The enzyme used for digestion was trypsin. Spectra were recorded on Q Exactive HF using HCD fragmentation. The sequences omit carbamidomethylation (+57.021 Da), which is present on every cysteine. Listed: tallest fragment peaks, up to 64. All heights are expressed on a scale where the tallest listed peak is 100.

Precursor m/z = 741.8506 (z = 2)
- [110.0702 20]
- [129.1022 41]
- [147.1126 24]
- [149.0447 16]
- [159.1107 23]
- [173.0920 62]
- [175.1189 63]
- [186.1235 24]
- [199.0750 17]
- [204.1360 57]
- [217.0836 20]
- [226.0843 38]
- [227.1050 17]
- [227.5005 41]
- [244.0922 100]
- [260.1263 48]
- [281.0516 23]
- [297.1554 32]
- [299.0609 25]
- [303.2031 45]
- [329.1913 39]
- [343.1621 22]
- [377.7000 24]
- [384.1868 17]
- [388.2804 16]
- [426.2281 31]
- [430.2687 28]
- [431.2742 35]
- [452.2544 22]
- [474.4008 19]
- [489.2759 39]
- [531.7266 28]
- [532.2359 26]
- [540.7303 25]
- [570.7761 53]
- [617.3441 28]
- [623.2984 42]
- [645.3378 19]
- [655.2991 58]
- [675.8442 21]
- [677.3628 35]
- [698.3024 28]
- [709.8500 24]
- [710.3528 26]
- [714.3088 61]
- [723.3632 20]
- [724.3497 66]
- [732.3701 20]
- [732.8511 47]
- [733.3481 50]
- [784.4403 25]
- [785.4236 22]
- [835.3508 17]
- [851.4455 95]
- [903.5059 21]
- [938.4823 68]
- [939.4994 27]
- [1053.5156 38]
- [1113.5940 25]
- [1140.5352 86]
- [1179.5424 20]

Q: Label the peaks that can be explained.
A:
y1 +R: 175.1189
y4 +NLS: 489.2759
y5 +Q: 617.3441
y6++ +H: 377.7000
y7 +P: 851.4455
y7++: 426.2281
y8 +S: 938.4823
y9 +D: 1053.5156
y10 +S: 1140.5352
y10++: 570.7761
b2 +EN: 244.0922
b3 +V: 343.1621
b2-H2O: 226.0843
precursor-H2O++: 732.8511
precursor-NH3++: 733.3481
immonium H: 110.0702

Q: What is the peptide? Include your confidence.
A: ENVSDSPHQNLSR
Posterior probability: 99%

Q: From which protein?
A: U2 snRNP-associated SURP motif-containing protein (U2SURP, A0AAA9SW45), residues 62 to 74 (shared; other genes: 1).

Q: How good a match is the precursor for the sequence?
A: The calculated m/z is 741.8502, so the error is +0.5 ppm.